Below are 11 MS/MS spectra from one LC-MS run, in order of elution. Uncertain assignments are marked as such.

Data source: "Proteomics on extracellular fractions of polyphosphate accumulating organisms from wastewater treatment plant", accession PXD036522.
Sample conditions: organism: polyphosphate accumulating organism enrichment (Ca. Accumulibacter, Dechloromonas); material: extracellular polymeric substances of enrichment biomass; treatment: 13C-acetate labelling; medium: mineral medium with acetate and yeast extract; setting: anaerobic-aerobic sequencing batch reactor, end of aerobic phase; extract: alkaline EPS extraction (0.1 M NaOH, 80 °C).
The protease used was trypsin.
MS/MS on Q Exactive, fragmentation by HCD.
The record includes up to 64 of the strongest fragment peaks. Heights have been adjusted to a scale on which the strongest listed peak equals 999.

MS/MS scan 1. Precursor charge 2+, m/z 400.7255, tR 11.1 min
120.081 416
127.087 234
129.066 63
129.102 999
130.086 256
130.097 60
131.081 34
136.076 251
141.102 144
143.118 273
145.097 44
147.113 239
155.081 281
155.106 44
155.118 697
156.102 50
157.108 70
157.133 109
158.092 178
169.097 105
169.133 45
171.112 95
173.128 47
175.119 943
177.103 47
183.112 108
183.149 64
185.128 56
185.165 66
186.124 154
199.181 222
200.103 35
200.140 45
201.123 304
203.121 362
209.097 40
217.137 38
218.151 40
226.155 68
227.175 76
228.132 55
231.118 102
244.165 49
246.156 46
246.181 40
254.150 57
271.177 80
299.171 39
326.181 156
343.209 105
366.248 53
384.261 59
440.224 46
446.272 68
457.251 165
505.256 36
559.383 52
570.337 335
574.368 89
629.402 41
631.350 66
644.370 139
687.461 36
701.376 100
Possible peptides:
  VMLNPAR - high, 99%
Cleavages seen: 6 of 6
Precursor neutral mass: 799.436 Da
Residues whose order the peaks leave open: none
Peak identities:
157.108  y1-H2O
158.092  y1-NH3
175.119  y1
203.121  a2
231.118  b2
246.156  y2
326.181  y3-NH3
343.209  y3
457.251  y4
570.337  y5
701.376  y6

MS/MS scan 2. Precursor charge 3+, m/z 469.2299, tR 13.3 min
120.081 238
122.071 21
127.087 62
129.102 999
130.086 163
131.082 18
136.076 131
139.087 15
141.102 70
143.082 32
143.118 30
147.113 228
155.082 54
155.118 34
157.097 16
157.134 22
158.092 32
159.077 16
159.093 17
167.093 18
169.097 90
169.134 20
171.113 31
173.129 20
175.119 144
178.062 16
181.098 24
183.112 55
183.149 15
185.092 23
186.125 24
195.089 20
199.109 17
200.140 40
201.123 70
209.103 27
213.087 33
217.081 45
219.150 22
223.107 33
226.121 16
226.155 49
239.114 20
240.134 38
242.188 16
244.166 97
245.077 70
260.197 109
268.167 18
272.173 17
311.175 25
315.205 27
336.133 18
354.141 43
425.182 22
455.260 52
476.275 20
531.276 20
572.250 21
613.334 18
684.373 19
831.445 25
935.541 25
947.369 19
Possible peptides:
  AKDEMFAHTDIK - high, 98%
Cleavages seen: 7 of 11
Precursor neutral mass: 1404.668 Da
Residues whose order the peaks leave open: A1-K2, D3-M5, T9-D10
Peak identities:
120.081  imm(F)
129.102  y1-H2O
130.086  y1-NH3
147.113  y1
183.112  b2-NH3
200.140  b2
242.188  y2-H2O
260.197  y2
336.133  HTD-H2O internal
354.141  HTD internal
425.182  AHTD internal
476.275  y4
613.334  y5
684.373  y6
831.445  y7

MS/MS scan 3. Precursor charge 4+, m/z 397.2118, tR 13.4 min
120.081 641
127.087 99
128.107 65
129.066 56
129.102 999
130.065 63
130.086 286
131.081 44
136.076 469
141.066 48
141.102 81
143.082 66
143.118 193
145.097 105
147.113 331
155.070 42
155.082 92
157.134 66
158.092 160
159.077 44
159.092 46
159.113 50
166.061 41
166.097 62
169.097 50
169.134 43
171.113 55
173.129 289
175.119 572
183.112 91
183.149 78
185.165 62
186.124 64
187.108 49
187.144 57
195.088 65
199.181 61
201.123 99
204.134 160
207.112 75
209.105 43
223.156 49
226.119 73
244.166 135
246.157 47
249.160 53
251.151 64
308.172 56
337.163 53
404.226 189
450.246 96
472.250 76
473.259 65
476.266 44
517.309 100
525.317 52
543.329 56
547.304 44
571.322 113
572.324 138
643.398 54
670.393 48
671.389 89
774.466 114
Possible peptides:
  LGHAAPMTGPQAHLGK - high, 99%
Cleavages seen: 9 of 15
Precursor neutral mass: 1584.818 Da
Residues whose order the peaks leave open: L1-G2, M7-T8, G9-Q11, A12-H13
Peak identities:
129.102  y1-H2O
130.086  y1-NH3
143.118  a2
147.113  y1
159.113  y3 2+
171.113  b2
186.124  y2-H2O
187.108  y2-NH3
204.134  y2
308.172  b3
404.226  y8 2+
450.246  b5
525.317  y5
547.304  b6

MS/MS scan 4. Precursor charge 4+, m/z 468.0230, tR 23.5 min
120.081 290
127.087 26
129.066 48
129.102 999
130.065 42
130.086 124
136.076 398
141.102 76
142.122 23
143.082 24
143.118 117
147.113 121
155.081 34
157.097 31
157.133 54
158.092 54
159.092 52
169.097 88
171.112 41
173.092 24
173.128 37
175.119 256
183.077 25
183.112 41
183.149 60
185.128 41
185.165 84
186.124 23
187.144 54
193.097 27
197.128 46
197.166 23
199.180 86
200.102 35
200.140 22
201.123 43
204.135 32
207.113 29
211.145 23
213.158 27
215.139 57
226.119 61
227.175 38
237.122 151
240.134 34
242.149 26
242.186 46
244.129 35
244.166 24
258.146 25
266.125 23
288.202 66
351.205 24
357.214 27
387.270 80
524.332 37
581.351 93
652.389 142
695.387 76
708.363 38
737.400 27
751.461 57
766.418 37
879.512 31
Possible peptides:
  LKTYDKLQQVAGHVLR - high, 99%
Cleavages seen: 9 of 15
Precursor neutral mass: 1868.063 Da
Residues whose order the peaks leave open: L1-K2, T3-Q8
Peak identities:
136.076  imm(Y)
158.092  y1-NH3
175.119  y1
242.186  b2
266.125  AGH internal
288.202  y2
357.214  DKL internal
387.270  y3
524.332  y4
581.351  y5
652.389  y6
751.461  y7
879.512  y8

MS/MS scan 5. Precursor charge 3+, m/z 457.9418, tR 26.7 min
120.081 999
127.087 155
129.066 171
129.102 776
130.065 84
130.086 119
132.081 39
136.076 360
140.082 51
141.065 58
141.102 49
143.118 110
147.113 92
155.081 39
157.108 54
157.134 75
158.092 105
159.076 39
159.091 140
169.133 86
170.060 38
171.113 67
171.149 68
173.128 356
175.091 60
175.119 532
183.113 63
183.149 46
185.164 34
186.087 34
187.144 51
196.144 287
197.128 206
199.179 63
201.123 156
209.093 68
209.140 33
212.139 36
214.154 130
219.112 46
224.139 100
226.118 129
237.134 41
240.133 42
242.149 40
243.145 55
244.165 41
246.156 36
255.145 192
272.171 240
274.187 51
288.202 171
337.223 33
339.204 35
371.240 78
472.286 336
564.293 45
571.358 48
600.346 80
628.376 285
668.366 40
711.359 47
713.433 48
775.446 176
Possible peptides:
  QILNKFGVTVPR - high, 99%
Cleavages seen: 8 of 11
Precursor neutral mass: 1370.804 Da
Residues whose order the peaks leave open: Q1-I2, L3-K5
Peak identities:
120.081  imm(F)
157.108  y1-H2O
158.092  y1-NH3
175.119  y1
214.154  a2
224.139  b2-H2O
242.149  b2
255.145  y2-NH3
272.171  y2
337.223  b3-H2O
371.240  y3
472.286  y4
571.358  y5
628.376  y6
775.446  y7

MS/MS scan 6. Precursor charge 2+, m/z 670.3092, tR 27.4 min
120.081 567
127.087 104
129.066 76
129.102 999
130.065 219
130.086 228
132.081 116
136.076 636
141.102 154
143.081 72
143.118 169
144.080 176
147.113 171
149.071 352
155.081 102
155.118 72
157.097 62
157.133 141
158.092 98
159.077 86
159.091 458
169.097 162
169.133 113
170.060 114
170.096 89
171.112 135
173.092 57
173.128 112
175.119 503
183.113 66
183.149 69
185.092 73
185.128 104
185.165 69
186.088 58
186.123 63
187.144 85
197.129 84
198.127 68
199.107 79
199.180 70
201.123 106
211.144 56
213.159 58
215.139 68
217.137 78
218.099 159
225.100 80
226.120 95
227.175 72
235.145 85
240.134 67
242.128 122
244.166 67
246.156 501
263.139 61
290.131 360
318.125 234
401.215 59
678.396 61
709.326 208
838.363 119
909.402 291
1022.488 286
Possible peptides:
  WMIAEGYQDAR - high, 99%
Cleavages seen: 6 of 10
Precursor neutral mass: 1338.604 Da
Residues whose order the peaks leave open: W1-M2, G6-D9
Peak identities:
136.076  imm(Y)
158.092  y1-NH3
159.091  imm(W)
175.119  y1
246.156  y2
290.131  a2
318.125  b2
709.326  y6
838.363  y7
909.402  y8
1022.488  y9

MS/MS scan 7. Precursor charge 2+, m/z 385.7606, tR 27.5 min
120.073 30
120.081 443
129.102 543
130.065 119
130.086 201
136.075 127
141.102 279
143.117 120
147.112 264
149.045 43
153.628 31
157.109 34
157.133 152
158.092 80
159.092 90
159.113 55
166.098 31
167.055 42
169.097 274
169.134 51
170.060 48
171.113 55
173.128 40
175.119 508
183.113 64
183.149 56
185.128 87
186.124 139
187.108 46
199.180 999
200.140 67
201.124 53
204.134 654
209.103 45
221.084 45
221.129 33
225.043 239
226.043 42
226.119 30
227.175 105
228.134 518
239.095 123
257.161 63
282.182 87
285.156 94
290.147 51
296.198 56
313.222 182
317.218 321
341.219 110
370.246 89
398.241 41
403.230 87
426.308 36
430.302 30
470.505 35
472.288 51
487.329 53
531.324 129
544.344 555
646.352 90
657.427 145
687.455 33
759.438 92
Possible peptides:
  LIGGLLGK - low, 50%
  LLGGLLGK - low, 50%
Precursor neutral mass: 769.507 Da
Peak identities (first sequence):
129.102  y1-H2O
130.086  y1-NH3
147.112  y1
186.124  y2-H2O
187.108  y2-NH3
199.180  a2
204.134  y2
227.175  b2
228.134  IGG internal
313.222  a4
317.218  y3
341.219  b4
430.302  y4
544.344  y6
657.427  y7

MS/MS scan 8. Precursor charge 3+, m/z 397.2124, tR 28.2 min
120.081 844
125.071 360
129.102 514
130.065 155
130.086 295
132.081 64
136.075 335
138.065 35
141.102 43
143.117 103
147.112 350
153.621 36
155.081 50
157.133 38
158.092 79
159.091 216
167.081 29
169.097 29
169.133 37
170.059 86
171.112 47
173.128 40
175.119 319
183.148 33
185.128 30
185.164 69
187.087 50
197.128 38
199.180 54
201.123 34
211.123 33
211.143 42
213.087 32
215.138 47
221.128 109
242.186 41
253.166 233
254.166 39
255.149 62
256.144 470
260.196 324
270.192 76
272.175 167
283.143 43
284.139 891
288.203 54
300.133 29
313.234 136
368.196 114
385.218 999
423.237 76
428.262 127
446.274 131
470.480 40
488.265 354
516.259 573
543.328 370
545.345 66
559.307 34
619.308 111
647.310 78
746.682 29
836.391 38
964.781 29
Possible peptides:
  LRDMMPWIK - high, 99%
Cleavages seen: 7 of 8
Precursor neutral mass: 1188.615 Da
Residues whose order the peaks leave open: L1-R2
Peak identities:
129.102  y1-H2O
130.086  y1-NH3
147.112  y1
159.091  imm(W)
242.186  y2-H2O
253.166  b2-NH3
260.196  y2
270.192  b2
368.196  b3-NH3
385.218  b3
428.262  y3-H2O
446.274  y3
488.265  a4
516.259  b4
543.328  y4

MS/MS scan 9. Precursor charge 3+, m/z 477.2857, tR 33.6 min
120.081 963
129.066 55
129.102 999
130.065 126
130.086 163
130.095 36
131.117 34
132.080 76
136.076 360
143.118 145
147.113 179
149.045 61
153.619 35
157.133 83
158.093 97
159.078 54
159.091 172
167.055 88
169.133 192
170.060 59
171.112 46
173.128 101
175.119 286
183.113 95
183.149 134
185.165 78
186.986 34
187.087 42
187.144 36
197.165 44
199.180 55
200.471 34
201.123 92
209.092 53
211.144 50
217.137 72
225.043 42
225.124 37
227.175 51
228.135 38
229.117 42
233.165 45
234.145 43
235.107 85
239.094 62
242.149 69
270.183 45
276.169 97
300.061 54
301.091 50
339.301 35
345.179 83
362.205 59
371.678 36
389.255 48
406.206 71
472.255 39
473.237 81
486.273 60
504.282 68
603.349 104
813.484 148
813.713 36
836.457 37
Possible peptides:
  IDFKLPILQQSK - fairly high, 95%
Cleavages seen: 7 of 11
Precursor neutral mass: 1428.835 Da
Residues whose order the peaks leave open: I1-D2, F3-K4, P6-I7, L8-Q9
Peak identities:
120.081  imm(F)
129.102  y1-H2O
130.086  y1-NH3
147.113  y1
201.123  a2
229.117  b2
234.145  y2
345.179  y3-NH3
362.205  y3
389.255  FKL internal
472.255  y4-H2O
473.237  y4-NH3
486.273  b4-H2O
504.282  b4
603.349  y5
813.484  y7

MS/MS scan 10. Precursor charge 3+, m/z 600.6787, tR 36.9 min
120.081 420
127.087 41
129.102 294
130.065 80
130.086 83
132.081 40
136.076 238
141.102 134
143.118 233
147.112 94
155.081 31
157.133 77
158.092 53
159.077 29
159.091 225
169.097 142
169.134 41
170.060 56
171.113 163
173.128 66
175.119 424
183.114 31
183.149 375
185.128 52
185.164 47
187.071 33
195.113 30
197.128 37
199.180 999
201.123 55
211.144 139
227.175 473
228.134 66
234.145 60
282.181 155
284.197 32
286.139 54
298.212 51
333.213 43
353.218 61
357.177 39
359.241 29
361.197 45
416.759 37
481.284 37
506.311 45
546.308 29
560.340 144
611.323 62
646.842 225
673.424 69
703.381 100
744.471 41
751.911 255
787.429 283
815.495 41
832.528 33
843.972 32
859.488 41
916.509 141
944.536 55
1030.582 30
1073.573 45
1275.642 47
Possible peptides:
  LIAPIAMEEGLRFAIR - high, 99%
Cleavages seen: 11 of 15
Precursor neutral mass: 1799.014 Da
Residues whose order the peaks leave open: M7-E8, G10-R12, A14-I15
Peak identities:
120.081  imm(F)
141.102  AP-CO internal
143.118  GL-CO internal
157.133  IA-CO internal
158.092  y1-NH3
159.077  EG-CO internal
169.097  AP internal
171.113  GL internal
175.119  y1
183.149  PI-CO internal
185.128  IA internal
187.071  EG internal
199.180  a2
211.144  PI internal
227.175  b2
282.181  IAP internal
298.212  b3
353.218  APIA internal
359.241  y3
416.759  y7 2+
481.284  y8 2+
506.311  y4
611.323  y10 2+
646.842  y11 2+
703.381  y12 2+
751.911  y13 2+
787.429  y14 2+
815.495  y7-NH3
843.972  y15 2+
944.536  y8-NH3
1073.573  y9-NH3
1275.642  y11-NH3

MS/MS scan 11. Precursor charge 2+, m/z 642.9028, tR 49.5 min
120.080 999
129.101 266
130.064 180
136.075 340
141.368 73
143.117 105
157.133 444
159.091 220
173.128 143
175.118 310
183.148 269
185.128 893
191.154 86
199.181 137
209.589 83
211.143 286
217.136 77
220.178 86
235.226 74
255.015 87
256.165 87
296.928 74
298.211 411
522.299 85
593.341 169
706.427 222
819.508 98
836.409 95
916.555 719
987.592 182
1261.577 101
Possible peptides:
  LALAPLLASLFR - high, 99%
Cleavages seen: 8 of 11
Precursor neutral mass: 1283.791 Da
Residues whose order the peaks leave open: L1-A2, S9-F11
Peak identities:
120.080  imm(F)
157.133  a2
175.118  y1
183.148  PL-CO internal
185.128  b2
211.143  PL internal
256.165  ALA internal
298.211  b3
522.299  y4
593.341  y5
706.427  y6
819.508  y7
916.555  y8
987.592  y9